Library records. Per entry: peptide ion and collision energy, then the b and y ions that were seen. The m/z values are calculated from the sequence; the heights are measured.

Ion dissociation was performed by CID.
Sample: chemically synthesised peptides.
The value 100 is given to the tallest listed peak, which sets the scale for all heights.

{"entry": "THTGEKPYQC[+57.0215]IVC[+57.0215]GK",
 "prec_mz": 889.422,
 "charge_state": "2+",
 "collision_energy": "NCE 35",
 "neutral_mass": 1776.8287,
 "msms": [
  {"mz": 1124.523, "intensity": 100.0, "label": "y9"},
  {"mz": 770.368, "intensity": 62.0, "label": "y13++"},
  {"mz": 1414.678, "intensity": 33.0, "label": "b12"},
  {"mz": 364.165, "intensity": 27.0, "label": "y3"},
  {"mz": 654.321, "intensity": 24.0, "label": "b6"},
  {"mz": 526.226, "intensity": 21.0, "label": "b5"},
  {"mz": 1252.618, "intensity": 21.0, "label": "y10"},
  {"mz": 1438.682, "intensity": 18.0, "label": "y12"},
  {"mz": 463.233, "intensity": 15.0, "label": "y4"},
  {"mz": 1315.610, "intensity": 15.0, "label": "b11"},
  {"mz": 1539.729, "intensity": 15.0, "label": "y13"},
  {"mz": 736.348, "intensity": 14.0, "label": "y6"},
  {"mz": 787.858, "intensity": 11.0, "label": "b13++"},
  {"mz": 1042.495, "intensity": 11.0, "label": "b9"},
  {"mz": 838.898, "intensity": 10.0, "label": "y14++"},
  {"mz": 707.843, "intensity": 9.0, "label": "b12++"},
  {"mz": 816.369, "intensity": 9.0, "label": "b14++"},
  {"mz": 340.162, "intensity": 7.0, "label": "b3"},
  {"mz": 864.407, "intensity": 7.0, "label": "y7"},
  {"mz": 576.317, "intensity": 5.0, "label": "y5"},
  {"mz": 658.309, "intensity": 5.0, "label": "b11++"},
  {"mz": 914.437, "intensity": 5.0, "label": "b8"},
  {"mz": 626.812, "intensity": 4.0, "label": "y10++"},
  {"mz": 397.183, "intensity": 3.0, "label": "b4"},
  {"mz": 601.767, "intensity": 3.0, "label": "b10++"},
  {"mz": 719.844, "intensity": 3.0, "label": "y12++"},
  {"mz": 1027.470, "intensity": 3.0, "label": "y8"},
  {"mz": 1202.526, "intensity": 3.0, "label": "b10"},
  {"mz": 751.373, "intensity": 2.0, "label": "b7"},
  {"mz": 1381.660, "intensity": 2.0, "label": "y11"},
  {"mz": 1574.709, "intensity": 2.0, "label": "b13"},
  {"mz": 691.334, "intensity": 1.0, "label": "y11++"}
]}

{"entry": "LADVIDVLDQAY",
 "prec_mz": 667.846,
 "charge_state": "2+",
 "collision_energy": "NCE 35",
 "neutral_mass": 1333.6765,
 "msms": [
  {"mz": 609.288, "intensity": 100.0, "label": "y5"},
  {"mz": 726.403, "intensity": 86.0, "label": "b7"},
  {"mz": 839.487, "intensity": 44.0, "label": "b8"},
  {"mz": 823.383, "intensity": 37.0, "label": "y7"},
  {"mz": 496.204, "intensity": 34.0, "label": "y4"},
  {"mz": 512.308, "intensity": 26.0, "label": "b5"},
  {"mz": 1153.610, "intensity": 21.0, "label": "b11"},
  {"mz": 627.335, "intensity": 20.0, "label": "b6"},
  {"mz": 708.356, "intensity": 17.0, "label": "y6"},
  {"mz": 1082.573, "intensity": 10.0, "label": "b10"},
  {"mz": 399.224, "intensity": 6.0, "label": "b4"},
  {"mz": 936.467, "intensity": 6.0, "label": "y8"},
  {"mz": 954.514, "intensity": 6.0, "label": "b9"},
  {"mz": 381.177, "intensity": 4.0, "label": "y3"},
  {"mz": 253.118, "intensity": 3.0, "label": "y2"},
  {"mz": 300.155, "intensity": 2.0, "label": "b3"}
]}

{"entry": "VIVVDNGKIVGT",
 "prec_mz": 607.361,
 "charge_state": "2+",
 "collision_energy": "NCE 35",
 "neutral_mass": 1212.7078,
 "msms": [
  {"mz": 1037.635, "intensity": 100.0, "label": "b10"},
  {"mz": 547.832, "intensity": 91.2, "label": "b11++"},
  {"mz": 938.567, "intensity": 88.2, "label": "b9"},
  {"mz": 519.321, "intensity": 58.8, "label": "b10++"},
  {"mz": 803.426, "intensity": 50.0, "label": "y8"},
  {"mz": 1001.563, "intensity": 50.0, "label": "y10"},
  {"mz": 501.285, "intensity": 44.1, "label": "y10++"},
  {"mz": 902.494, "intensity": 44.1, "label": "y9"},
  {"mz": 312.228, "intensity": 29.4, "label": "b3"},
  {"mz": 213.160, "intensity": 26.5, "label": "b2"},
  {"mz": 469.787, "intensity": 26.5, "label": "b9++"},
  {"mz": 557.827, "intensity": 26.5, "label": "y11++"},
  {"mz": 574.356, "intensity": 26.5, "label": "y6"},
  {"mz": 526.324, "intensity": 23.5, "label": "b5"},
  {"mz": 688.399, "intensity": 23.5, "label": "y7"},
  {"mz": 825.483, "intensity": 20.6, "label": "b8"},
  {"mz": 411.297, "intensity": 17.7, "label": "b4"},
  {"mz": 1094.657, "intensity": 17.7, "label": "b11"},
  {"mz": 517.334, "intensity": 11.8, "label": "y5"},
  {"mz": 640.366, "intensity": 11.8, "label": "b6"},
  {"mz": 276.155, "intensity": 8.8, "label": "y3"},
  {"mz": 697.388, "intensity": 8.8, "label": "b7"},
  {"mz": 177.087, "intensity": 5.9, "label": "y2"},
  {"mz": 389.239, "intensity": 5.9, "label": "y4"},
  {"mz": 413.245, "intensity": 2.9, "label": "b8++"}
]}

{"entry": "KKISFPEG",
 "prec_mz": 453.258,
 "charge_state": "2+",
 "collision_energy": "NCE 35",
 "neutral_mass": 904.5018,
 "msms": [
  {"mz": 415.742, "intensity": 100.0, "label": "b7++"},
  {"mz": 302.135, "intensity": 63.0, "label": "y3"},
  {"mz": 604.382, "intensity": 40.0, "label": "b5"},
  {"mz": 351.221, "intensity": 13.0, "label": "b6++"},
  {"mz": 370.281, "intensity": 11.0, "label": "b3"},
  {"mz": 777.414, "intensity": 10.0, "label": "y7"},
  {"mz": 302.694, "intensity": 6.0, "label": "b5++"},
  {"mz": 205.082, "intensity": 5.0, "label": "y2"},
  {"mz": 536.235, "intensity": 5.0, "label": "y5"},
  {"mz": 701.434, "intensity": 5.0, "label": "b6"},
  {"mz": 257.197, "intensity": 3.0, "label": "b2"},
  {"mz": 649.319, "intensity": 3.0, "label": "y6"}
]}

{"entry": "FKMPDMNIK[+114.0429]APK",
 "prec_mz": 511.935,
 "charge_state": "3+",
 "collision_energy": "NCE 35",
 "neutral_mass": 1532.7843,
 "msms": [
  {"mz": 557.341, "intensity": 100.0, "label": "y4"},
  {"mz": 629.818, "intensity": 70.0, "label": "y10++"},
  {"mz": 458.258, "intensity": 47.0, "label": "y7++"},
  {"mz": 489.233, "intensity": 40.0, "label": "b8++"},
  {"mz": 315.203, "intensity": 30.0, "label": "y3"},
  {"mz": 619.291, "intensity": 29.0, "label": "b5"},
  {"mz": 645.820, "intensity": 25.0, "label": "b10++"},
  {"mz": 564.297, "intensity": 23.0, "label": "y9++"},
  {"mz": 276.171, "intensity": 20.0, "label": "b2"},
  {"mz": 610.302, "intensity": 20.0, "label": "b9++"},
  {"mz": 670.425, "intensity": 18.0, "label": "y5"},
  {"mz": 244.166, "intensity": 17.0, "label": "y2"},
  {"mz": 864.374, "intensity": 16.0, "label": "b7"},
  {"mz": 407.211, "intensity": 12.0, "label": "b3"},
  {"mz": 432.691, "intensity": 11.0, "label": "b7++"},
  {"mz": 693.865, "intensity": 11.0, "label": "y11++"},
  {"mz": 504.264, "intensity": 10.0, "label": "b4"},
  {"mz": 784.468, "intensity": 10.0, "label": "y6"},
  {"mz": 335.716, "intensity": 9.0, "label": "y5++"},
  {"mz": 392.737, "intensity": 9.0, "label": "y6++"},
  {"mz": 694.347, "intensity": 9.0, "label": "b11++"},
  {"mz": 750.331, "intensity": 8.0, "label": "b6"},
  {"mz": 279.174, "intensity": 5.0, "label": "y4++"},
  {"mz": 375.669, "intensity": 4.0, "label": "b6++"},
  {"mz": 977.458, "intensity": 4.0, "label": "b8"},
  {"mz": 310.149, "intensity": 3.0, "label": "b5++"},
  {"mz": 252.636, "intensity": 1.0, "label": "b4++"}
]}

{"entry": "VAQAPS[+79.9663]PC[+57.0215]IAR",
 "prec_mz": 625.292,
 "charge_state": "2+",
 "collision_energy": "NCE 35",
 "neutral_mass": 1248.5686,
 "msms": [
  {"mz": 880.375, "intensity": 100.0, "label": "y7"},
  {"mz": 616.324, "intensity": 64.0, "label": "y5"},
  {"mz": 575.757, "intensity": 63.0, "label": "y10++"},
  {"mz": 540.239, "intensity": 39.0, "label": "y9++"},
  {"mz": 370.208, "intensity": 33.0, "label": "b4"},
  {"mz": 299.171, "intensity": 26.0, "label": "b3"},
  {"mz": 951.412, "intensity": 22.0, "label": "y8"},
  {"mz": 440.691, "intensity": 21.0, "label": "y7++"},
  {"mz": 783.322, "intensity": 16.0, "label": "y6"},
  {"mz": 246.156, "intensity": 7.0, "label": "y2"},
  {"mz": 1004.427, "intensity": 7.0, "label": "b9"},
  {"mz": 476.210, "intensity": 5.0, "label": "y8++"},
  {"mz": 1075.464, "intensity": 4.0, "label": "b10"},
  {"mz": 392.165, "intensity": 3.0, "label": "y6++"},
  {"mz": 467.261, "intensity": 2.0, "label": "b5"},
  {"mz": 308.665, "intensity": 1.0, "label": "y5++"},
  {"mz": 359.240, "intensity": 1.0, "label": "y3"},
  {"mz": 519.271, "intensity": 1.0, "label": "y4"}
]}

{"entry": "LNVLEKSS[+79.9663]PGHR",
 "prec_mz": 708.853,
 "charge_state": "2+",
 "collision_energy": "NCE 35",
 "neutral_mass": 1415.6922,
 "msms": [
  {"mz": 553.268, "intensity": 100.0, "label": "b10++"},
  {"mz": 466.252, "intensity": 95.0, "label": "y4"},
  {"mz": 569.329, "intensity": 61.0, "label": "b5"},
  {"mz": 595.290, "intensity": 59.0, "label": "y10++"},
  {"mz": 652.311, "intensity": 49.0, "label": "y11++"},
  {"mz": 327.203, "intensity": 48.0, "label": "b3"},
  {"mz": 697.424, "intensity": 48.0, "label": "b6"},
  {"mz": 545.756, "intensity": 34.0, "label": "y9++"},
  {"mz": 440.287, "intensity": 33.0, "label": "b4"},
  {"mz": 524.757, "intensity": 25.0, "label": "b9++"},
  {"mz": 848.377, "intensity": 24.0, "label": "y7"},
  {"mz": 228.134, "intensity": 22.0, "label": "b2"},
  {"mz": 633.250, "intensity": 19.0, "label": "y5"},
  {"mz": 1242.588, "intensity": 19.0, "label": "b11"},
  {"mz": 720.282, "intensity": 18.0, "label": "y6"},
  {"mz": 369.199, "intensity": 9.0, "label": "y3"},
  {"mz": 489.214, "intensity": 8.0, "label": "y8++"},
  {"mz": 1090.504, "intensity": 8.0, "label": "y9"},
  {"mz": 476.231, "intensity": 7.0, "label": "b8++"},
  {"mz": 977.420, "intensity": 7.0, "label": "y8"},
  {"mz": 312.178, "intensity": 4.0, "label": "y2"},
  {"mz": 349.216, "intensity": 4.0, "label": "b6++"},
  {"mz": 951.455, "intensity": 4.0, "label": "b8"},
  {"mz": 424.692, "intensity": 3.0, "label": "y7++"},
  {"mz": 1048.507, "intensity": 3.0, "label": "b9"},
  {"mz": 1105.529, "intensity": 3.0, "label": "b10"},
  {"mz": 1189.573, "intensity": 3.0, "label": "y10"}
]}

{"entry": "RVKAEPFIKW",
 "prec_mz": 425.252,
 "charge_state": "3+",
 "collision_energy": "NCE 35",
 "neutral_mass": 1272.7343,
 "msms": [
  {"mz": 345.702, "intensity": 100.0, "label": "y5++"},
  {"mz": 535.329, "intensity": 74.0, "label": "b9++"},
  {"mz": 584.352, "intensity": 49.0, "label": "b5"},
  {"mz": 690.397, "intensity": 41.0, "label": "y5"},
  {"mz": 471.282, "intensity": 40.0, "label": "b8++"},
  {"mz": 205.097, "intensity": 29.0, "label": "y1"},
  {"mz": 292.679, "intensity": 18.0, "label": "b5++"},
  {"mz": 941.557, "intensity": 18.0, "label": "b8"},
  {"mz": 384.272, "intensity": 14.0, "label": "b3"},
  {"mz": 341.206, "intensity": 12.0, "label": "b6++"},
  {"mz": 414.740, "intensity": 12.0, "label": "b7++"},
  {"mz": 256.177, "intensity": 11.0, "label": "b2"},
  {"mz": 333.192, "intensity": 10.0, "label": "y2"},
  {"mz": 410.224, "intensity": 10.0, "label": "y6++"},
  {"mz": 446.276, "intensity": 10.0, "label": "y3"},
  {"mz": 593.345, "intensity": 10.0, "label": "y4"},
  {"mz": 228.158, "intensity": 8.0, "label": "b4++"},
  {"mz": 455.309, "intensity": 7.0, "label": "b4"},
  {"mz": 828.473, "intensity": 5.0, "label": "b7"}
]}

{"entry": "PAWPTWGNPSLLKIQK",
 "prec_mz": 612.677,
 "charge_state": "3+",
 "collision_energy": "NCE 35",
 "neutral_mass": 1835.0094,
 "msms": [
  {"mz": 741.427, "intensity": 100.0, "label": "y13++"},
  {"mz": 834.467, "intensity": 46.0, "label": "y14++"},
  {"mz": 463.805, "intensity": 44.0, "label": "y8++"},
  {"mz": 796.378, "intensity": 25.0, "label": "b7"},
  {"mz": 742.519, "intensity": 21.0, "label": "y6"},
  {"mz": 910.421, "intensity": 19.0, "label": "b8"},
  {"mz": 926.603, "intensity": 12.0, "label": "y8"},
  {"mz": 781.430, "intensity": 11.0, "label": "b14++"},
  {"mz": 355.176, "intensity": 10.0, "label": "b3"},
  {"mz": 869.986, "intensity": 9.0, "label": "y15++"},
  {"mz": 549.338, "intensity": 8.0, "label": "y10++"},
  {"mz": 724.888, "intensity": 6.0, "label": "b13++"},
  {"mz": 629.434, "intensity": 5.0, "label": "y5"},
  {"mz": 642.377, "intensity": 5.0, "label": "y11++"},
  {"mz": 692.901, "intensity": 5.0, "label": "y12++"},
  {"mz": 520.827, "intensity": 4.0, "label": "y9++"},
  {"mz": 845.459, "intensity": 4.0, "label": "b15++"},
  {"mz": 516.350, "intensity": 3.0, "label": "y4"},
  {"mz": 553.277, "intensity": 3.0, "label": "b5"},
  {"mz": 739.356, "intensity": 3.0, "label": "b6"},
  {"mz": 829.551, "intensity": 3.0, "label": "y7"},
  {"mz": 258.679, "intensity": 2.0, "label": "y4++"},
  {"mz": 371.763, "intensity": 2.0, "label": "y6++"},
  {"mz": 388.255, "intensity": 2.0, "label": "y3"},
  {"mz": 452.229, "intensity": 2.0, "label": "b4"},
  {"mz": 275.171, "intensity": 1.0, "label": "y2"},
  {"mz": 1097.668, "intensity": 1.0, "label": "y10"}
]}